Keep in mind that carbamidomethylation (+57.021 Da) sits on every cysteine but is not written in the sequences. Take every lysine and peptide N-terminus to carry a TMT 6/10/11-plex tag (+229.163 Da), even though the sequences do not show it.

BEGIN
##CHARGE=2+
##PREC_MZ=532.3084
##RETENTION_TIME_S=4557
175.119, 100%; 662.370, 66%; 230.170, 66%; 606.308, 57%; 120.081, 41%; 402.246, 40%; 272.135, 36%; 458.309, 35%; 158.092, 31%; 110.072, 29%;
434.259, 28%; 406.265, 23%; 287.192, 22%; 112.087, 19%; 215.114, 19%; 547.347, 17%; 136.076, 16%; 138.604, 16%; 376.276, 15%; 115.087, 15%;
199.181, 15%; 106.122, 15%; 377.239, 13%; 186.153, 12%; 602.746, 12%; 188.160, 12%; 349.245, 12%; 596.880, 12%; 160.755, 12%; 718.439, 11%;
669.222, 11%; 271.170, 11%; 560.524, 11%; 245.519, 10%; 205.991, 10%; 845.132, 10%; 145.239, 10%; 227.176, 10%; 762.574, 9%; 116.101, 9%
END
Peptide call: GFLDLNR - probable
Modified residues: only the fixed ones; Molecular formula: C45[13C]4H79N12[15N]O13; Precursor error: -0.2 ppm; Matched intensity: 53%; Backbone bonds with an ion: 5 of 6; From protein: 18S rRNA aminocarboxypropyltransferase (TSR3, Q9UJK0); Precursor neutral mass: 1062.602 Da; Residues the ladder does not order: L5-N6
Ions assigned: 112.087 -> immonium R-NH3, 120.081 -> immonium F, 158.092 -> y1-NH3+, 175.119 -> y1+, 230.170 -> tag ion, 272.135 -> y2-NH3+, 287.192 -> b1+, 402.246 -> y3+, 406.265 -> a2+, 434.259 -> b2+, 547.347 -> b3+, 662.370 -> b4+

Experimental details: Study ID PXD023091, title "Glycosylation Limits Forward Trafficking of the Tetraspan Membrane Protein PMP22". This one is from Homo sapiens. The study asks how N-glycosylation and ER quality control factors limit plasma membrane trafficking of PMP22 and its Charcot-Marie-Tooth disease variants. Myc-tagged wild type, glycosylation-deficient N41Q and unstable L16P PMP22 were expressed in HEK293 cells and co-immunoprecipitated with anti-myc beads; interacting proteins were quantified by TMT 6-plex against mock (untagged) controls. Conditions of this sample: strain: HEK293; material: cell lysate; treatment: anti-myc co-immunoprecipitation (PMP22 bait); extract: anti-myc immunoprecipitate; method: TMT 6-plex, MudPIT LC-MS/MS. For digestion, trypsin was used. Fragmentation by HCD.